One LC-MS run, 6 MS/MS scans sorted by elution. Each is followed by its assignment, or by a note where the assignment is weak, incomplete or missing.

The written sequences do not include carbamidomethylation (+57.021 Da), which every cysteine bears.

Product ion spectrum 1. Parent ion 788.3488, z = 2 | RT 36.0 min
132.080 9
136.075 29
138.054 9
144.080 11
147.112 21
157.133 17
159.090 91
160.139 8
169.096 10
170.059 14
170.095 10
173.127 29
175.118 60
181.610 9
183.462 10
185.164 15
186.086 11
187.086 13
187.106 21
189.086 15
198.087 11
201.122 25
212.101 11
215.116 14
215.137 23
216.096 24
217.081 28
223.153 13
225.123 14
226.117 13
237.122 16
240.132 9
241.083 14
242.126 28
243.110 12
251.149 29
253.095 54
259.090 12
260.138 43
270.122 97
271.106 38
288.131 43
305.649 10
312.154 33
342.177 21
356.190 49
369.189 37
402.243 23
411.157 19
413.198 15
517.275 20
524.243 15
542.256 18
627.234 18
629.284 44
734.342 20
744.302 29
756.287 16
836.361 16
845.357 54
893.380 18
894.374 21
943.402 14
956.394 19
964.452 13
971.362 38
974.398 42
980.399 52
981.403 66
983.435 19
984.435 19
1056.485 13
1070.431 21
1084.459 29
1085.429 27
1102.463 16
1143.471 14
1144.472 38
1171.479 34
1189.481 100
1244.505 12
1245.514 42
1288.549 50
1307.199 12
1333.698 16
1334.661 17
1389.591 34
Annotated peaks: 356.19 [y3 +HLS] | 542.26 [y5 +GE] | 629.28 [y6 +S] | 744.30 [y7 +D] | 845.36 [y8 +T] | 974.40 [y9 +E] | 1102.46 [y10 +Q] | 1189.48 [y11 +S] | 1288.55 [y12 +V] | 1389.59 [y13 +T] | 288.13 [b2 +WT] | 201.12 [y2-18] | 524.24 [y5-18] | 956.39 [y9-18] | 1084.46 [y10-18] | 1085.43 [y10-17] | 1171.48 [y11-18] | 270.12 [b2-18] | 369.19 [b3-18] | 260.14 [a2] | 411.16 [int. SGEH] | 159.09 [W immonium]
Peptide: WTVSQETDSGEHLS
How sure: very strong, 99%
Modified residues: none
Calculated monoisotopic mass: 1574.6849 Da

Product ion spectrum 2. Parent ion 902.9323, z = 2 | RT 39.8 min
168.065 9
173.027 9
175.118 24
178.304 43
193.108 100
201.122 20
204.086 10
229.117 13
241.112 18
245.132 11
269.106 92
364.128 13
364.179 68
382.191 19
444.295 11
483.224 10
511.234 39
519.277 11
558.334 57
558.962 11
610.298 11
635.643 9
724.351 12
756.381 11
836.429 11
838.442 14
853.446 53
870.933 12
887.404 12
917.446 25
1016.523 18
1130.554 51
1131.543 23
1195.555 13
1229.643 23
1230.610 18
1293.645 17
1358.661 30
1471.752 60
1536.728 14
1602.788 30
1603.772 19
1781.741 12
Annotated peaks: 175.12 [y1 +R] | 444.30 [y4 +GIV] | 558.33 [y5 +N] | 917.45 [y8 +PM[+15.9949]D] | 1293.65 [y11 +VNY] | 269.11 [b2 +HM] | 382.19 [b3 +L] | 511.23 [b4 +E] | 610.30 [b5 +V] | 724.35 [b6 +N] | 887.40 [b7 +Y] | 853.45 [y8-64] | 1130.55 [y10-64] | 1358.66 [y12-64] | 1471.75 [y13-64] | 1602.79 [y14-64] | 364.18 [b3-18] | 241.11 [a2]
Peptide: HMLEVNYPM[+15.9949]DNGIVR with an M+1 precursor
How sure: very strong, 98%
Modified residues: oxidation on M9
Calculated monoisotopic mass: 1802.8444 Da

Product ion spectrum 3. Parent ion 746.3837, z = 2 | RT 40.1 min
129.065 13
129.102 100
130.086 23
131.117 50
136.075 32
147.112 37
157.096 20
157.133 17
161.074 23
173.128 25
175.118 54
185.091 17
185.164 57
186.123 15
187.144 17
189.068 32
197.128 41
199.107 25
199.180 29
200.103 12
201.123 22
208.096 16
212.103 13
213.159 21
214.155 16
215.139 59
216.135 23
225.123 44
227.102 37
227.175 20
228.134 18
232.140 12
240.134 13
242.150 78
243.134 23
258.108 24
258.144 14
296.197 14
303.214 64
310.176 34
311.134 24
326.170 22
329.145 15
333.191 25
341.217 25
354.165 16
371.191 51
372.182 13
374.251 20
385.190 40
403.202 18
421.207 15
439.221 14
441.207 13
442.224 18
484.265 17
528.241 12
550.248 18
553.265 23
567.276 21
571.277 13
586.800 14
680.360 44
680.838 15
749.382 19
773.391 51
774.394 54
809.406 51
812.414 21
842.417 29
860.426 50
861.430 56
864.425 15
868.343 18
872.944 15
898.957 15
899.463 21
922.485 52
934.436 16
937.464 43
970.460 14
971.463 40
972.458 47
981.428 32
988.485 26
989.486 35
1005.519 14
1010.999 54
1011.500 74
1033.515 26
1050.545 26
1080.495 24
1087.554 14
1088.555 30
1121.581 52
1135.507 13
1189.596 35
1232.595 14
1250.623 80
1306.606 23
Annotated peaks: 147.11 [y1 +K] | 333.19 [y2 +W] | 773.39 [y6] | 860.43 [y7 +S] | 988.49 [y8 +Q] | 1087.55 [y9 +V] | 189.07 [b2 +GM] | 403.20 [b4 +IT] | 129.10 [y1-18] | 130.09 [y1-17] | 842.42 [y7-18] | 970.46 [y8-18] | 971.46 [y8-17] | 385.19 [b4-18] | 484.27 [b5-18] | 1011.50 [b10-18] | 161.07 [a2] | 774.39 [y6+i] | 861.43 [y7+i] | 989.49 [y8+i] | 1088.56 [y9+i]
Peptide: GMITVQSPNTQWK with an M+2 precursor
How sure: very strong, 99%
Modified residues: none
Calculated monoisotopic mass: 1488.7395 Da

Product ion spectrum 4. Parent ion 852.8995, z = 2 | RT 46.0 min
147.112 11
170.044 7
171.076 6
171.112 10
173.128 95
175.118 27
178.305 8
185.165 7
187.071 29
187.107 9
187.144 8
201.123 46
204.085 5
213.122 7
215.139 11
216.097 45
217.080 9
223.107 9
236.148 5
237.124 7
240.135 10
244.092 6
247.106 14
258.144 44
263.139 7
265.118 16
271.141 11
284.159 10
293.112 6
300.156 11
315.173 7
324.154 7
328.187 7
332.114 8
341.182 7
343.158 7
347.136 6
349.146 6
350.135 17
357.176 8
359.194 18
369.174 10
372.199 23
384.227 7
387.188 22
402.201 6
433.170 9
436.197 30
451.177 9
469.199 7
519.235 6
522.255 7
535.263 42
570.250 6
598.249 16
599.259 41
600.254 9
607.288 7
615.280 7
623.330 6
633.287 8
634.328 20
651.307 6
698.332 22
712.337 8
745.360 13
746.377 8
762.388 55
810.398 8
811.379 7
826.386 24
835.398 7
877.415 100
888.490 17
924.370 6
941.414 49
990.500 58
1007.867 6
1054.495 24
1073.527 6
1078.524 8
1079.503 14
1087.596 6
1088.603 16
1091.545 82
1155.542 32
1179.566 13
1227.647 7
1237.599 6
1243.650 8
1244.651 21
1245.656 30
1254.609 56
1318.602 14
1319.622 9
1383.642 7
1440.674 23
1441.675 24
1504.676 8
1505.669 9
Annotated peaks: nothing assigned
Peptide: not identified

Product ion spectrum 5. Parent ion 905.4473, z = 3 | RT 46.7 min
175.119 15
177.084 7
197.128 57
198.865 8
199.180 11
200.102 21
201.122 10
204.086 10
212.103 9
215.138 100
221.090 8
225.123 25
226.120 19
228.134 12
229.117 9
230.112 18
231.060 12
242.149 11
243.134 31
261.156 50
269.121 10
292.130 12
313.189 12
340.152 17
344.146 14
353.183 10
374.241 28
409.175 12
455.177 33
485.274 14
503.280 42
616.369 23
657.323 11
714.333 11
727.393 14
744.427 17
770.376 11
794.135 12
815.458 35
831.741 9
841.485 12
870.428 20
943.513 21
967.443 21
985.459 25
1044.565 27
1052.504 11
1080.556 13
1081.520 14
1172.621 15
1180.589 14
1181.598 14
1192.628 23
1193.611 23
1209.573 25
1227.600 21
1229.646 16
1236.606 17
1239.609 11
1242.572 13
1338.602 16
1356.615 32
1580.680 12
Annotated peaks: 261.16 [y2 +NK] | 374.24 [y3 +L] | 503.28 [y4 +E] | 616.37 [y5 +I] | 744.43 [y6 +Q] | 815.46 [y7 +A] | 943.51 [y8 +Q] | 1044.57 [y9 +T] | 1172.62 [y11 +GA] | 1229.65 [y12 +G] | 243.13 [b2 +EL] | 985.46 [b8] | 1227.60 [b10 +LE] | 1356.62 [b11 +E] | 485.27 [y4-18] | 727.39 [y6-17] | 225.12 [b2-18] | 340.15 [b3-18] | 455.18 [b4-18] | 967.44 [b8-18] | 1081.52 [b9-17] | 1209.57 [b10-18] | 1338.60 [b11-18] | 215.14 [a2] | 200.10 [int. QA] | 201.12 [int. LD-28] | 212.10 [int. TQ-18] | 228.13 [int. LN] | 229.12 [int. LD] | 230.11 [int. TQ] | 231.06 [int. DD] | 242.15 [int. QI] | 344.15 [int. LDD]
Peptide: ELDDLNERLEEQGGATQAQIELNK with an M+1 precursor
How sure: very strong, 98%
Modified residues: none
Calculated monoisotopic mass: 2712.3202 Da

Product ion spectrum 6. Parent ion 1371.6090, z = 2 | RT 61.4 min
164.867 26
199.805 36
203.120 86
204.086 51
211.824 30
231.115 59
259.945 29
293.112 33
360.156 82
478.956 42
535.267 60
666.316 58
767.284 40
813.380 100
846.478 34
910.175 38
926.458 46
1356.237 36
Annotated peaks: 535.27 [y5] | 666.32 [y6 +M] | 813.38 [y7 +F] | 926.46 [y8 +L] | 231.12 [b2 +MV] | 360.16 [b3 +E] | 767.28 [b6 +YED] | 203.12 [a2] | 293.11 [int. EY]
Peptide: MVEYEDAQSYAEDNGLLFMETSAK with an M+1 precursor
How sure: strong, 85%
Modified residues: none
Calculated monoisotopic mass: 2740.1884 Da

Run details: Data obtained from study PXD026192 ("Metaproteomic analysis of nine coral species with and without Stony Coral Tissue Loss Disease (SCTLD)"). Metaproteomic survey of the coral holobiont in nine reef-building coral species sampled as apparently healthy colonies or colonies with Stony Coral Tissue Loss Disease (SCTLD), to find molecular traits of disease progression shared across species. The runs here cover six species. Recorded for this sample: organism: Dichocoenia stokesii; material: coral nubbin (tissue with skeleton). The proteins had been digested by trypsin. Instrument used: Orbitrap Fusion Lumos.